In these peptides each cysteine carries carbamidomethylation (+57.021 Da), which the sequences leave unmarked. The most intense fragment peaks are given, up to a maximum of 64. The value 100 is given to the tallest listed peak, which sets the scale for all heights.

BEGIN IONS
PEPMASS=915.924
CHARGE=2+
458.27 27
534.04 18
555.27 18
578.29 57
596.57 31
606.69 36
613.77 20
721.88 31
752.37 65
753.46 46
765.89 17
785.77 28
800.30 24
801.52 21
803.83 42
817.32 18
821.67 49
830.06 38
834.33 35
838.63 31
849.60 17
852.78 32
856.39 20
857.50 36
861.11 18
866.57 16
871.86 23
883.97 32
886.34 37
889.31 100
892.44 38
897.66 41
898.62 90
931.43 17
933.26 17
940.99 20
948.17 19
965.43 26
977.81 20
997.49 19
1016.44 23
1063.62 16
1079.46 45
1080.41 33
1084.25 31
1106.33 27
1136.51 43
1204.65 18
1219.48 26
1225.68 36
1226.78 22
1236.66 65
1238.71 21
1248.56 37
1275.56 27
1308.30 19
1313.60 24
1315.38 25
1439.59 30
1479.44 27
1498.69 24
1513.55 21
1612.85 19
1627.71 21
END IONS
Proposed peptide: AVM(+15.99)SNSGTAMLGVGM(+15.99)STGK (favoured); alternatively AVMSNSGTAM(+15.99)LGVGM(+15.99)STGK (outside chance)
The site of the modification is ambiguous.
Fragment matches for the first candidate: 752.37: y8, 578.29: a6 or y6-H2O, 1079.46: b11, 1136.51: b12, 1225.68: y13, 1080.41: b11 isotope, 596.57: y6, 1439.59: b15, 1275.56: b14-NH3, 1498.69: a16, 1226.78: y13 isotope, 1627.71: b17, 1513.55: y16, 817.32: b9-H2O

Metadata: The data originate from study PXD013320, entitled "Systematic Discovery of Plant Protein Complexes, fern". The specimen is from Ceratopteris richardii. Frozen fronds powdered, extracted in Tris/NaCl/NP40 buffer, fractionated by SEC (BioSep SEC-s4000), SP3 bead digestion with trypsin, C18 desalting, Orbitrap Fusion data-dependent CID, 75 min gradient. Experimental condition: run type: fraction series; material: frond extract; extract: native extract, size exclusion chromatography. Enzyme: trypsin. Source instrument: Orbitrap Fusion. MS2 resolution: low (0.5 m/z tolerance).